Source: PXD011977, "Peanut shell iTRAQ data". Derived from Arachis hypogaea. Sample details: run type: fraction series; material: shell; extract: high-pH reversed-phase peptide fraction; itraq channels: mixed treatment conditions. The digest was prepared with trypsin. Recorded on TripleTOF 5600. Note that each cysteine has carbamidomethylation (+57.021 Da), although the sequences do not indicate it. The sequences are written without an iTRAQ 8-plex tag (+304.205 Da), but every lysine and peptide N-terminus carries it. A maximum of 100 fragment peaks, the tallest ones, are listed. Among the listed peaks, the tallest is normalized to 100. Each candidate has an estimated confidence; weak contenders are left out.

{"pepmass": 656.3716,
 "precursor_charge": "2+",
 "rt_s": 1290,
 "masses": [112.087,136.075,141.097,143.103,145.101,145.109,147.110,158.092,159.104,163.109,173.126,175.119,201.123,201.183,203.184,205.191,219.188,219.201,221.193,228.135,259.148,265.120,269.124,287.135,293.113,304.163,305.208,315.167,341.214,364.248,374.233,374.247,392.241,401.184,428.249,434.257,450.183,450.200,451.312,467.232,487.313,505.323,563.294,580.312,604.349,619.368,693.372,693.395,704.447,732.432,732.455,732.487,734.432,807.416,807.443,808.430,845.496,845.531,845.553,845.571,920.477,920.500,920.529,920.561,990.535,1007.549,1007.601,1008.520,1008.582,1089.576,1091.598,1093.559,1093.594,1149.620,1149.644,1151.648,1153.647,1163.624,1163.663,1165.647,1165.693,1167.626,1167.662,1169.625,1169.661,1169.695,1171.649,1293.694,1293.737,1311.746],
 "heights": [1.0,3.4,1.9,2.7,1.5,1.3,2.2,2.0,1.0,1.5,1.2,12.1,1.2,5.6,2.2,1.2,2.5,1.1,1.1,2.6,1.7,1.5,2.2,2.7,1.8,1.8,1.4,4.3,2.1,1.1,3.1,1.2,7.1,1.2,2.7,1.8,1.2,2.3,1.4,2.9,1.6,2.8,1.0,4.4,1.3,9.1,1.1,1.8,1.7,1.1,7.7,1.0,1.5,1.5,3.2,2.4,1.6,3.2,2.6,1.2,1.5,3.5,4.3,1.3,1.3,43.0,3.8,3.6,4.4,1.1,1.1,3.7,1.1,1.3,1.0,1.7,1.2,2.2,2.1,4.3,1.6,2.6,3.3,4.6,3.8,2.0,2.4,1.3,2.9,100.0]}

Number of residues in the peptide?
Residue count: 8.

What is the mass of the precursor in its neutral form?
In daltons, 1310.729, from (m/z − 1.00728) × 2.

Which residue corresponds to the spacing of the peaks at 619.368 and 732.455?
The gap amounts to 113.087; the matching residue is leucine or isoleucine (L/I) at residue mass 113.084.

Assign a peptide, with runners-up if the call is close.
SINLLYER 99%

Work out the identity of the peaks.
175.119  y1
304.163  y2
467.232  y3
580.312  y4
693.395  y5
807.443  y6
920.529  y7
392.241  b1
505.323  b2
619.368  b3
732.455  b4
845.531  b5
158.092  y1-NH3
287.135  y2-NH3
450.200  y3-NH3
563.294  y4-NH3
487.313  b2-H2O
364.248  a1
112.087  imm R-NH3
136.075  imm Y